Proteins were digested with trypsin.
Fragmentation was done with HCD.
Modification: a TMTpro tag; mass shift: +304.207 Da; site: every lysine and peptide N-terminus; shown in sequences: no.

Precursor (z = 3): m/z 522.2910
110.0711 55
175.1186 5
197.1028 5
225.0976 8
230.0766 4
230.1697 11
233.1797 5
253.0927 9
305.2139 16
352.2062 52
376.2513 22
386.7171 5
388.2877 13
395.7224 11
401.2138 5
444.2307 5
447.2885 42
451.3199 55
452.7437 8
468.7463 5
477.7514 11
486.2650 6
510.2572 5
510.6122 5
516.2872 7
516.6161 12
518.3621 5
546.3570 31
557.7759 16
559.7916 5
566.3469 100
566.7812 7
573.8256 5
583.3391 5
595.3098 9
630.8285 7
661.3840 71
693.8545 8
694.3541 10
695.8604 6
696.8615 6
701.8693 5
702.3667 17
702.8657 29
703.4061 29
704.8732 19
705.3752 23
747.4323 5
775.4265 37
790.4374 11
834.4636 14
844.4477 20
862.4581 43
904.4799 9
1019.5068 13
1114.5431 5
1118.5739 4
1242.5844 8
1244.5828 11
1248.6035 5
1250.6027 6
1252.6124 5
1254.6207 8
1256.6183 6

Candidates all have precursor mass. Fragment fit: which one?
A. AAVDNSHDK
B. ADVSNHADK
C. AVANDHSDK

Answer A: AAVDNSHDK. The b and y ion matches total 21 for A, 6 for B and 12 for C.

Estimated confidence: 0.99
What each peak is:
| m/z | ion |
|---|---|
| 110.07 | imm. H |
| 197.10 | int SH-CO |
| 225.10 | int SH |
| 230.08 | int DN |
| 253.09 | int HD |
| 305.21 | intact tag |
| 352.21 | y3^2 |
| 376.25 | b1 |
| 386.72 | y4-H2O^2 |
| 395.72 | y4^2 |
| 444.23 | y5-NH3^2 |
| 447.29 | b2 |
| 451.32 | y1 |
| 452.74 | y5^2 |
| 510.26 | y6^2 |
| 516.29 | parent-H2O^3 |
| 516.62 | parent-NH3^3 |
| 518.36 | a3 |
| 546.36 | b3 |
| 557.78 | b8^2 |
| 559.79 | y7^2 |
| 566.35 | y2 |
| 595.31 | y8^2 |
| 661.38 | b4 |
| 703.41 | y3 |
| 747.43 | a5 |
| 775.43 | b5 |
| 790.44 | y4 |
| 834.46 | a6 |
| 844.45 | b6-H2O |
| 862.46 | b6 |
| 904.48 | y5 |
| 1019.51 | y6 |
| 1114.54 | b8 |
| 1118.57 | y7 |